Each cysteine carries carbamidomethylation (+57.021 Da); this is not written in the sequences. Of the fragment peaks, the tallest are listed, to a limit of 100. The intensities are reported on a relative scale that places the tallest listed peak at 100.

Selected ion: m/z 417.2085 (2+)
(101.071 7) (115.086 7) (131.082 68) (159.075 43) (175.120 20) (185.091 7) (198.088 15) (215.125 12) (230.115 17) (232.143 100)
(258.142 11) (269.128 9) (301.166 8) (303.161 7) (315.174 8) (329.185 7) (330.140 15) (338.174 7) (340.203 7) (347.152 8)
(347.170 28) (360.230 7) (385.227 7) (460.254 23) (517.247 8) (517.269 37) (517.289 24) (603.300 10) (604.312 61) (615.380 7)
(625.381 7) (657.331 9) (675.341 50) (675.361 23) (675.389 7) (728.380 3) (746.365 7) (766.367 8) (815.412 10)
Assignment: SAASGLDGR (prob. 99%)
Molecular formula: C32H56N12O14
Monoisotopic mass: 832.4039 Da
Precursor error: -1.7 ppm
Explained intensity: 71%
Cleavages seen: 8 of 8
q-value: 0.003
Precursor neutral mass: 832.402 Da
Annotation:
131.08 → a2
159.08 → b2
175.12 → y1
230.12 → b3
232.14 → y2
258.14 → SGL internal
329.19 → ASGL internal
330.14 → y3-NH3
338.17 → y7(2+)
347.17 → y3
460.25 → y4
517.27 → y5
604.31 → y6
657.33 → y7-H2O
675.34 → y7
728.38 → y8-H2O
746.37 → y8

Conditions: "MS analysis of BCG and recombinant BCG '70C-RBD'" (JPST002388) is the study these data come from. Recorded for this sample: organism: Mycobacterium bovis BCG; medium: Sauton medium; extract: SDS-PAGE gel band, in-gel trypsin digest. Enzyme used for proteolysis: trypsin. Analysis was carried out on TripleTOF 5600.